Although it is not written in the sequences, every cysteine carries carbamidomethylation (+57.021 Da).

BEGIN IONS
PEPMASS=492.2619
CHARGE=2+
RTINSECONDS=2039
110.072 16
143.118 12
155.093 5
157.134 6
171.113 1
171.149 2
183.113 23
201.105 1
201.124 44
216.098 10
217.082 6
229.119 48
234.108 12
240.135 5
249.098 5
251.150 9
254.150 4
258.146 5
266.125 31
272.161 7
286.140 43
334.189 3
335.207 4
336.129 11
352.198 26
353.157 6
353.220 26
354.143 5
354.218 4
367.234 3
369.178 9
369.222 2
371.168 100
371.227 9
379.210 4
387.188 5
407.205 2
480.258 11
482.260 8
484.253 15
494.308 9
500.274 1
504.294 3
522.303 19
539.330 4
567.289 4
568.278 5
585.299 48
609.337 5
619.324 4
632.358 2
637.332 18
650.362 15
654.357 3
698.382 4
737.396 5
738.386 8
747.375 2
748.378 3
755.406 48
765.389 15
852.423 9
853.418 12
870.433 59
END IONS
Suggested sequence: IDGITIHQS
Estimated confidence: 0.99
Monoisotopic mass: 982.5084 Da | Precursor mass error: +0.9 ppm | Cleavages seen: 7 of 8 | Protein: Maleylacetoacetate isomerase (GSTZ1, O43708) | Position in protein: 64-72 | Observed mass: 982.509 Da
Ions assigned: 110.07 immonium H, 143.12 internal GI-CO, 171.11 internal GI, 201.12 a2, 216.10 y2-H2O, 217.08 y2-NH3, 229.12 b2, 234.11 y2, 251.15 internal IH, 254.15 internal GIT-H2O, 258.15 a3, 266.13 internal HQ, 272.16 internal GIT, 286.14 b3, 334.19 internal TIH-H2O, 352.20 internal TIH, 353.16 y3-H2O, 354.14 y3-NH3, 371.17 y3, 379.21 internal IHQ, 387.19 internal DGIT, 480.26 internal TIHQ, 482.26 b5-H2O, 484.25 y4, 500.27 b5, 567.29 y5-H2O, 568.28 y5-NH3, 585.30 y5, 698.38 y6, 737.40 y7-H2O, 738.39 y7-NH3, 755.41 y7, 852.42 y8-H2O, 870.43 y8

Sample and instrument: organism=Homo sapiens. The peptide ions were fragmented by HCD.